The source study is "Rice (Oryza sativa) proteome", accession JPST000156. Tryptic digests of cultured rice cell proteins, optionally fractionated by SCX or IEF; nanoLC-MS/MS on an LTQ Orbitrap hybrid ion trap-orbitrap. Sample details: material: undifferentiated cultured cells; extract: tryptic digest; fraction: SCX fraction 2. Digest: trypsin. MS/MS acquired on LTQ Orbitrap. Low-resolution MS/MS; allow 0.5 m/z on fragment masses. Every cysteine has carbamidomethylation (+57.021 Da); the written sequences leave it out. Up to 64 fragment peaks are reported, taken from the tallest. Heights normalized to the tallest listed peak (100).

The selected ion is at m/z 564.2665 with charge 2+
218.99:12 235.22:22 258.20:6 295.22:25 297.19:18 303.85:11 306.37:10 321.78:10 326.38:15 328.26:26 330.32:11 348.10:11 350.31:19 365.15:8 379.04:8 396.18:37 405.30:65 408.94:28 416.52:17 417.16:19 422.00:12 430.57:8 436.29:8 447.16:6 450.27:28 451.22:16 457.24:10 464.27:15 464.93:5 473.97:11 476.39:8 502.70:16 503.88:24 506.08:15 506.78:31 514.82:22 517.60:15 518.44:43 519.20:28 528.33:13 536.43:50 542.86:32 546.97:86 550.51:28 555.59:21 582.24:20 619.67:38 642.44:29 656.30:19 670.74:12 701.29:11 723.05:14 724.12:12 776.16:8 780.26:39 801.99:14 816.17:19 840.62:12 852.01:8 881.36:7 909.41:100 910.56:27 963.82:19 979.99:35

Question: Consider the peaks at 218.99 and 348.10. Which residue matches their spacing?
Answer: Here the gap is 129.11, a match for glutamate (E) with its residue mass of 129.04.

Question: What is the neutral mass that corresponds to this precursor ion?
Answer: 1126.518 Da; that is (m/z − 1.00728) times 2.

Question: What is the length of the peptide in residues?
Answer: Peptide length = 9 residues.

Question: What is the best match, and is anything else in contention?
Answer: FAEDFLEEK
Estimated probability: 0.98

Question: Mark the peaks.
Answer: b2 = 218.99; y2-H2O = 258.20; b3 = 348.10; y3 = 405.30; y4 = 518.44; y6 = 780.26; y7 = 909.41; y7 isotope = 910.56

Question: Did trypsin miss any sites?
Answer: None present.

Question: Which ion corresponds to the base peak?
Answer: Assignment for m/z 909.41: y7, i.e. the last 7 residues (EDFLEEK), charge 1+.

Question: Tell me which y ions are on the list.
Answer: y3, y4, y6 and y7.

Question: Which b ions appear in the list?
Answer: b2 and b3.